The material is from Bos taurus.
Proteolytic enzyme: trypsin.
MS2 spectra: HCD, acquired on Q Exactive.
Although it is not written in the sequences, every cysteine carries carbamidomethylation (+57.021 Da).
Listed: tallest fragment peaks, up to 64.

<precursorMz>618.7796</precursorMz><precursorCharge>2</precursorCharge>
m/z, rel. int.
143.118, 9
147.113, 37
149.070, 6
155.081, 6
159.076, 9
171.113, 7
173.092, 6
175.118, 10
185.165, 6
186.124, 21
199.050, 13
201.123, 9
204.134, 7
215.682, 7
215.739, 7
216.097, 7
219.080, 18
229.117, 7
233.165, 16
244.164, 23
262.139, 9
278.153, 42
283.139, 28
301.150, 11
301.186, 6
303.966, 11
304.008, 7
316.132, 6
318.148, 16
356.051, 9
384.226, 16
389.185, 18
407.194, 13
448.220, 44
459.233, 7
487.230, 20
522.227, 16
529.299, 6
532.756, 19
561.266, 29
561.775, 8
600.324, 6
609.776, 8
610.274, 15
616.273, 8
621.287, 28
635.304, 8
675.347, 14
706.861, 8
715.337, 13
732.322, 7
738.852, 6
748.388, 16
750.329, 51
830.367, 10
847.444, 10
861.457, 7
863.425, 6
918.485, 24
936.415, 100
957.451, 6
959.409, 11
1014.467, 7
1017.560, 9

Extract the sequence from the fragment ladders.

Precursor (2+) at m/z 618.7796: neutral mass 1235.545 Da.

y fragments, read from the C-terminus, starting with one water and one proton (19.018):
y1 147.113: +128.095 = K
y2 278.153: +131.040 = M
y3 407.194: +129.041 = E
y4 522.227: +115.033 = D
y5 621.287: +99.060 = V
y6 750.329: +129.042 = E
y7 936.415: +186.086 = W
Remaining mass between the last y ion and MH+: 300.14 = maybe H + Y, or N + W; order not shown

In the b series, reading runs from the N-terminus and begins at a proton (1.007):
b ion 301.150: +300.143 = a stretch that the mass alone does not identify
b ion 487.230: +186.080 = W
b ion 616.273: +129.043 = E
b ion 715.337: +99.064 = V
b ion 830.367: +115.030 = D
b ion 959.409: +129.042 = E
MH+ minus water minus the last b ion: 259.13 = maybe K + M; order not shown

Sequence with mass gaps: [300.143]WEVDEMK.

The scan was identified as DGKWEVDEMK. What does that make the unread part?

The gap of 300.143 is DGK, calculated 300.143.
The peptide's calculated mass is 1235.549 Da.

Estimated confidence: confident
Fragment annotation:
m/z 147.113: y_1
m/z 186.124: int(GK)
m/z 201.123: int(EV-CO)
m/z 229.117: int(EV)
m/z 278.153: y_2
m/z 283.139: b_3-H2O
m/z 301.150: b_3
m/z 389.185: y_3-H2O
m/z 407.194: y_3
m/z 459.233: a_4
m/z 487.230: b_4
m/z 522.227: y_4
m/z 532.756: y_8²⁺
m/z 561.266: y_9²⁺
m/z 609.776: p-H2O²⁺
m/z 610.274: p-NH3²⁺
m/z 616.273: b_5
m/z 621.287: y_5
m/z 715.337: b_6
m/z 732.322: y_6-H2O
m/z 750.329: y_6
m/z 830.367: b_7
m/z 936.415: y_7
m/z 959.409: b_8